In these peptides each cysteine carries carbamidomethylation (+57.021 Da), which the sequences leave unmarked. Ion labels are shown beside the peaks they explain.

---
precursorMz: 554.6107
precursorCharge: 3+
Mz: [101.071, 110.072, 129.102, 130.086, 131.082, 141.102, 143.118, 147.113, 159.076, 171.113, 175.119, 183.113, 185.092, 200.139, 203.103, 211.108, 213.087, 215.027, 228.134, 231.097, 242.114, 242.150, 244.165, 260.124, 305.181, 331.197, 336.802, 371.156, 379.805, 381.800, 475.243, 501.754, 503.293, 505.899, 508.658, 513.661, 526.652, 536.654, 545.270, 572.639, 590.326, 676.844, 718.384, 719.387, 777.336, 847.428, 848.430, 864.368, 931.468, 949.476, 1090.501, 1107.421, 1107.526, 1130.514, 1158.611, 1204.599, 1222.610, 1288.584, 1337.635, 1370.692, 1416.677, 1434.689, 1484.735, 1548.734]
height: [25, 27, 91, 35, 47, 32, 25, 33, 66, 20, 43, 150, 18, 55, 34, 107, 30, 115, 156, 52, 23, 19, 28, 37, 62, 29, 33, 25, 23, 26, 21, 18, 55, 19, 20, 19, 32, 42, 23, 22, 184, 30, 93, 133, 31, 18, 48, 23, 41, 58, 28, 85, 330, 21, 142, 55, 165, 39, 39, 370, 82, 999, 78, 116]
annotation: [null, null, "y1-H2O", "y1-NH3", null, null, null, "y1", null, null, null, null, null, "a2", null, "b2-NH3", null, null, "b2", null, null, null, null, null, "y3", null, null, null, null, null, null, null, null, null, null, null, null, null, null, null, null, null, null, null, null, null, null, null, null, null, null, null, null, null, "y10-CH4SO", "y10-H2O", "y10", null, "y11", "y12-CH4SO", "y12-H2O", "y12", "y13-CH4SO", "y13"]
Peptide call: INPDEREEM(ox)KVSAK (confidence 0.90)
Elemental formula: C68H116N20O26S | Calculated mass: 1660.8090 Da | Mass error: +0.7 ppm | Explained intensity: 52% | Backbone bonds with an ion: 6 of 13 | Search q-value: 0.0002 | Protein match: Glutamate--cysteine ligase regulatory subunit (GCLM, P48507) | Location: 81-94 | Protein's organism: Homo sapiens | Order not fixed by the main ion series: E5-V11, S12-A13

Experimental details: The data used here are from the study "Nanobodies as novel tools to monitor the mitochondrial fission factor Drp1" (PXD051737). The sample is from Homo sapiens. The sample: strain: HEK293; material: cell lysate pull-down (bound fraction); extract: nanotrap immunoprecipitation. Protein cleavage by trypsin. Instrument = Q Exactive HF. Fragment m/z values are singly charged equivalents where a charge could be assigned, and as recorded otherwise.